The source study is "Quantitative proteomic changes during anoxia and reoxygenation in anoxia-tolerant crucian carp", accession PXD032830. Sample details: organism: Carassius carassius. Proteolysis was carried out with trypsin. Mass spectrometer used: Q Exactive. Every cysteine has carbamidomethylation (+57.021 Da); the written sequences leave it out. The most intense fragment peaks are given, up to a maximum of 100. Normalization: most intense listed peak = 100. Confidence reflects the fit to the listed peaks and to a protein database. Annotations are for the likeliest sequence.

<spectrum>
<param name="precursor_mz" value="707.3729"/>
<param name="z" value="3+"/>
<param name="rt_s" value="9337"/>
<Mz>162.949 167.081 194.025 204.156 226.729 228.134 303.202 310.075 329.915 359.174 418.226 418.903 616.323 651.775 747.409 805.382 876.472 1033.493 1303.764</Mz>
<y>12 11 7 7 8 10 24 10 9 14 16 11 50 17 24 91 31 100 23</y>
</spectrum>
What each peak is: y3 = 303.202 | y4 = 418.226 | y7 = 747.409 | b7 = 805.382 | b9 = 1033.493 | internal VQ = 228.134 | internal VQM = 359.174
Top candidate: DRLGFSEVELVQMVVDGVK - strong, 90%
Intensity explained: 59%; Bond coverage: 5 of 18; Measured neutral mass: 2119.097 Da; Residues the ladder does not order: D1-E7, V8-E9, L10-Q12, M13-V15, G17-K19